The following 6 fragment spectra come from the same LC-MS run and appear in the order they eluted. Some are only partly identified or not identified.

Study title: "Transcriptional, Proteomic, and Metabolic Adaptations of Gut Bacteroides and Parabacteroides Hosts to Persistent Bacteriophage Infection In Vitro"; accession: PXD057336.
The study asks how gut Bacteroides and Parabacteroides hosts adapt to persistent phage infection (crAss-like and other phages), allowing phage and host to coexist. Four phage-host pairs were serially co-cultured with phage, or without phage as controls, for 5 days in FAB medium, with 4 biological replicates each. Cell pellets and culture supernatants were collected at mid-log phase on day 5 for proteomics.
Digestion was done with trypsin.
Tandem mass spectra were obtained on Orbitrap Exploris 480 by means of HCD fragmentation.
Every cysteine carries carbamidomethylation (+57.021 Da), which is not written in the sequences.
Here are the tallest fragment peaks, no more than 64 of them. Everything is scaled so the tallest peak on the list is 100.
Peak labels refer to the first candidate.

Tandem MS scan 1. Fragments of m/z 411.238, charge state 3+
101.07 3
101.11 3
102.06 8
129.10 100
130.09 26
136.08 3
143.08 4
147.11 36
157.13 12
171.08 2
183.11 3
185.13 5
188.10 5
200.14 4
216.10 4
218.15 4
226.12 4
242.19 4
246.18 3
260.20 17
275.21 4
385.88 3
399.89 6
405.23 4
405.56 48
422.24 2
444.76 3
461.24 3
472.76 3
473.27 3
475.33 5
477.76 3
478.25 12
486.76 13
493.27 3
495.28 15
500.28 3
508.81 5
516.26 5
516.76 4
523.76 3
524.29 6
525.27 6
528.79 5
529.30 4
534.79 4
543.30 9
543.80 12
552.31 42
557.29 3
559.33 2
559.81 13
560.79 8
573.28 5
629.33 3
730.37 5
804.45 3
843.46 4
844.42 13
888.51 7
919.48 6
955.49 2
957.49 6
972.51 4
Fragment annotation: 101.11: a1; 102.06: immonium E; 129.10: y1-H2O; 130.09: y1-NH3; 147.11: y1; 188.10: int. NT-CO; 216.10: int. NT; 226.12: b2-NH3; 242.19: y2-H2O; 260.20: y2; 405.23: precursor-H2O+++; 405.56: precursor-NH3+++; 422.24: b7++; 444.76: y7++; 477.76: b8-H2O++; 478.25: b8-NH3++; 486.76: b8++; 495.28: y8++; 534.79: b9-NH3++; 543.30: b9++; 543.80: y9-NH3++; 552.31: y9++; 888.51: y7; 955.49: b8-NH3; 972.51: b8
Likeliest peptide: KNTTERLELK, probability 99%

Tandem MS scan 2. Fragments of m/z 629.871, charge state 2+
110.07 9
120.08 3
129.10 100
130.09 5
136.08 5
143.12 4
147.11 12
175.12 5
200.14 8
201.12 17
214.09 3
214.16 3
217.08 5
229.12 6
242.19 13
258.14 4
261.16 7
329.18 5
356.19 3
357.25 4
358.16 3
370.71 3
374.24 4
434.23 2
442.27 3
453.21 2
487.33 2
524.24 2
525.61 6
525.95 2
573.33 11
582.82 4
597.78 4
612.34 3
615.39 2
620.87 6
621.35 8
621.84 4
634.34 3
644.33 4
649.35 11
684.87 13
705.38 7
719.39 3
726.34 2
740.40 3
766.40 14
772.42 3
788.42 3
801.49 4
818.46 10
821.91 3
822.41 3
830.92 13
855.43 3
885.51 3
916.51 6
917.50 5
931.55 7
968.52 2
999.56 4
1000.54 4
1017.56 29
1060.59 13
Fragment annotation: 129.10: y1-H2O; 130.09: y1-NH3; 147.11: y1; 242.19: b2; 261.16: y2; 374.24: y3; 487.33: y4; 573.33: y10++; 615.39: y5; 620.87: precursor-H2O++; 621.35: precursor-NH3++; 772.42: b7; 801.49: y7; 885.51: b8; 916.51: y8; 999.56: y9-H2O; 1000.54: y9-NH3; 1017.56: y9
Likeliest peptide: LKTDSVQILNK, probability 99%
Probably co-isolated: AKEIIATVSAEK, 2+, precursor 630.36. Ions: 200.14: b2; 329.18: b3; 434.23: y4; 442.27: b4; 634.34: y6; 705.38: y7; 818.46: y8; 931.55: y9; 1060.59: y10

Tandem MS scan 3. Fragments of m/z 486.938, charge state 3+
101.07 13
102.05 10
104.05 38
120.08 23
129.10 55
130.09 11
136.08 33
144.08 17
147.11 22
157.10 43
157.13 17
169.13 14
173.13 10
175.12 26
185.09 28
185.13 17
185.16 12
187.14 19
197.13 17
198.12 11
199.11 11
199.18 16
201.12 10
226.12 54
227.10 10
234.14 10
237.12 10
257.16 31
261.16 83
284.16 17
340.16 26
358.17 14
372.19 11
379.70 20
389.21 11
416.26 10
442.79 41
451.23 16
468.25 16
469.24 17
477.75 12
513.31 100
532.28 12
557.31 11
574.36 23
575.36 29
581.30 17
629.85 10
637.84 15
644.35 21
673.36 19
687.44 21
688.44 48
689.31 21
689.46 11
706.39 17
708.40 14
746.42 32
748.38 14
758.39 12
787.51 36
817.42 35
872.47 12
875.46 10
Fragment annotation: 102.05: immonium E; 104.05: immonium M; 157.13: a2; 175.12: y1; 185.13: b2; 257.16: y2-NH3; 557.31: y5; 581.30: y10++; 637.84: y11++; 673.36: b6
Likeliest peptide: IAILM(+15.99)DTKGPEVR, probability 90%
Probably co-isolated: KIGFEGGQMPLQR, 3+, precursor 487.59. Ions: 416.26: y3; 513.31: y4; 644.35: y5; 817.42: b8

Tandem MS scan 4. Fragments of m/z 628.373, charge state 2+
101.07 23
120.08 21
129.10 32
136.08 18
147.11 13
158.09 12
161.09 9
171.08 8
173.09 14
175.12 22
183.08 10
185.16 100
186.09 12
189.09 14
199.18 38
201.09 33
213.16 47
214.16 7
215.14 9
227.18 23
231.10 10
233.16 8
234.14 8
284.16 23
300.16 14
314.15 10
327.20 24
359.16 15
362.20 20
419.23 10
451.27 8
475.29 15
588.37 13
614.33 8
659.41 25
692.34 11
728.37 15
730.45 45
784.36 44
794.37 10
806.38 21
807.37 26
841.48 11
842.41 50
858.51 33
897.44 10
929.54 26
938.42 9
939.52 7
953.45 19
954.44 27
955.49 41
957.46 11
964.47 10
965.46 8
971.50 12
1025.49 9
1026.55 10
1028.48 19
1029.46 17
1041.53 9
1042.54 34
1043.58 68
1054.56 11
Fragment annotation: 101.07: immonium Q; 129.10: y1-H2O; 147.11: y1; 185.16: a2; 213.16: b2; 234.14: y2; 314.15: int. NAQ; 327.20: b3; 362.20: y4; 475.29: y5; 588.37: y6; 659.41: y7; 730.45: y8; 841.48: y9-NH3; 858.51: y9; 929.54: y10; 1026.55: y11-NH3; 1043.58: y11
Likeliest peptide: LVNAQAALLGASK, probability 99%
Probably co-isolated: EAVINNYYIR, 2+, precursor 627.82. Ions: 175.12: y1; 201.09: b2; 300.16: b3; 451.27: y3; 614.33: y4; 728.37: y5; 842.41: y6; 955.49: y7

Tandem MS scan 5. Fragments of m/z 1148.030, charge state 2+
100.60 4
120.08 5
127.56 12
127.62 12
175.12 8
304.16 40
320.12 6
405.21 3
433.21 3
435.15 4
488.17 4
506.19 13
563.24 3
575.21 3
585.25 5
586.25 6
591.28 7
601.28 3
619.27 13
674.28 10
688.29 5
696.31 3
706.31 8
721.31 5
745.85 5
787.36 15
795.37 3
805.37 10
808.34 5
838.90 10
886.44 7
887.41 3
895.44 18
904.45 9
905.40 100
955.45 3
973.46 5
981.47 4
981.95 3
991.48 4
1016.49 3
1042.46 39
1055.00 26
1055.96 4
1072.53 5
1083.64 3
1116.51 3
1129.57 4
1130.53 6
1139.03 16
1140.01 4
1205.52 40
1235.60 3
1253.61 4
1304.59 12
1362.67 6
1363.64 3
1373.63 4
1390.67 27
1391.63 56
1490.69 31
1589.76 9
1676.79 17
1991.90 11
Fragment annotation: 120.08: immonium F; 175.12: y1; 304.16: y2; 320.12: int. DFG; 433.21: int. FGDI; 435.15: int. DFGD; 488.17: b5-H2O; 506.19: b5; 591.28: a6; 619.27: b6; 688.29: b7-H2O; 696.31: y13++; 706.31: b7; 721.31: y7; 745.85: y14++; 787.36: b8-H2O; 795.37: y15++; 805.37: b8; 808.34: y8; 838.90: y16++; 886.44: b9-H2O; 895.44: y17++; 904.45: b9; 905.40: y9; 973.46: b10-H2O; 981.47: y19++; 991.48: b10; 1042.46: y10; 1055.00: y20++; 1072.53: b11-H2O; 1139.03: precursor-H2O++; 1205.52: y11; 1235.60: b12-H2O; 1253.61: b12; 1304.59: y12; 1362.67: a13; 1390.67: b13; 1391.63: y13; 1490.69: y14; 1589.76: y15; 1676.79: y16; 1991.90: b20
Likeliest peptide: ADFGDISVVSVYHPSGTSGDER, probability 75% or ADFGDLSVVSVYHPSGTSGDER, probability 25%

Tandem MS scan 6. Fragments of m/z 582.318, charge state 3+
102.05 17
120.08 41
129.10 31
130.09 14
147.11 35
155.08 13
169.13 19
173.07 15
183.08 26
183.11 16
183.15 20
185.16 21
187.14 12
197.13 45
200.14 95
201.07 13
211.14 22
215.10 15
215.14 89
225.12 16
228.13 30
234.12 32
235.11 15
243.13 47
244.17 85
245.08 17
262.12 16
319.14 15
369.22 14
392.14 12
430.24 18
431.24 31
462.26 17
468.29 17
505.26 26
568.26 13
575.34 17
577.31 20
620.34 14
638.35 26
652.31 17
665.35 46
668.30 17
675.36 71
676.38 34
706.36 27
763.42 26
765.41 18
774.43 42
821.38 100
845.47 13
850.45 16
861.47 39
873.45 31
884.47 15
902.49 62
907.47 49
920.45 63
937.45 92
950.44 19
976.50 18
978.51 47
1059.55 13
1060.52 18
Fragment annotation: 102.05: immonium E; 120.08: immonium F; 129.10: y1-H2O; 130.09: y1-NH3; 147.11: y1; 369.22: b4; 431.24: y7++; 468.29: b5; 638.35: b7-H2O; 665.35: y5; 765.41: y14-NH3++; 861.47: y7; 884.47: b9; 976.50: y8
Likeliest peptide: TPVAVSTIDPVFIEEK, probability 90%
Probably co-isolated: ELVDEFWPK, 2+, precursor 581.79. Ions: 243.13: b2; 244.17: y2; 430.24: y3; 577.31: y4; 706.36: y5; 821.38: y6; 920.45: y7